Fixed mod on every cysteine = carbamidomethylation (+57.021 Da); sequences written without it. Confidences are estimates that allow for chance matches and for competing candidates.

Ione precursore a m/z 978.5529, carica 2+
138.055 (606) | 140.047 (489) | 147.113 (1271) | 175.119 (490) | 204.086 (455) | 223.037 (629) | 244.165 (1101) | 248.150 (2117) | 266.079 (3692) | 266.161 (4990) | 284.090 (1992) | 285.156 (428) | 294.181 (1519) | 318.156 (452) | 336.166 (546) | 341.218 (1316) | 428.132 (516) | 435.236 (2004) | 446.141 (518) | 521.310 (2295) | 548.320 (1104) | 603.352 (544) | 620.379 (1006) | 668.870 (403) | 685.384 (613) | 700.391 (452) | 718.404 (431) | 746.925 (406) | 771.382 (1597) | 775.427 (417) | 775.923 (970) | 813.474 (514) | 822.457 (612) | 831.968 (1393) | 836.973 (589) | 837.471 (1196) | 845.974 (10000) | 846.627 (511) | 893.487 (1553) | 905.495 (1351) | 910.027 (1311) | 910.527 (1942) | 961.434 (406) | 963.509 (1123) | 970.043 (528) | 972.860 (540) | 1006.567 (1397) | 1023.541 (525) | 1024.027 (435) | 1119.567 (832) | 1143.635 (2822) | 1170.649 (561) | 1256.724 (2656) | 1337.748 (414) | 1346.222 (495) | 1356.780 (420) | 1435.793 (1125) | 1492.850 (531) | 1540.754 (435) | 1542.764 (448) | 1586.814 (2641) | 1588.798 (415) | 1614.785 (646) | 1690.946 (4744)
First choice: HKPTHVIHLAAMVGGLFK, probability 0.99
PTMs: none
Elemental formula: C91H146N26O20S
Precursor error: -0.8 ppm
Matched intensity: 67%
Backbone bonds with an ion: 14 of 17
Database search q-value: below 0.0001
Protein match: GDP-L-fucose synthase (NEMVEDRAFT_v1g124032, A7SMS4)
Protein positions: 71-88
Protein's organism: Nematostella vectensis
Neutral mass: 1955.091 Da
Order not shown by the fragments: P3-V6
Peak labels: 147.11 = y1+; 248.15 = b2-H2O+; 266.16 = b2+; 294.18 = y2+; 318.16 = internal PTH-H2O; 336.17 = internal PTH; 435.24 = internal PTHV; 521.31 = y5+; 548.32 = internal PTHVI; 603.35 = b11++; 620.38 = y6+; 668.87 = b12++; 700.39 = b6+; 718.40 = b13++; 746.93 = b14++; 775.43 = b15++; 813.47 = b7+; 822.46 = y8+; 831.97 = b16++; 836.97 = y16-H2O++; 837.47 = y16-NH3++; 845.97 = y16++; 893.49 = y9+; 905.50 = b17++; 910.03 = y17++; 910.53 = y17++ iso1; 970.04 = parent-NH3++; 1006.57 = y10+; 1143.64 = y11+; 1256.72 = y12+; 1435.79 = b13+; 1690.95 = y16+

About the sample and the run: The biological source of the sample is Nematostella vectensis. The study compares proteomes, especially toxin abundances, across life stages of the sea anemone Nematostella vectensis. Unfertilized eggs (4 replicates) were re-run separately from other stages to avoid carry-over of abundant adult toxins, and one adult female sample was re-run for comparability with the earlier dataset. The proteins had been digested by trypsin. The spectra come from Q Exactive, and fragmentation was by HCD.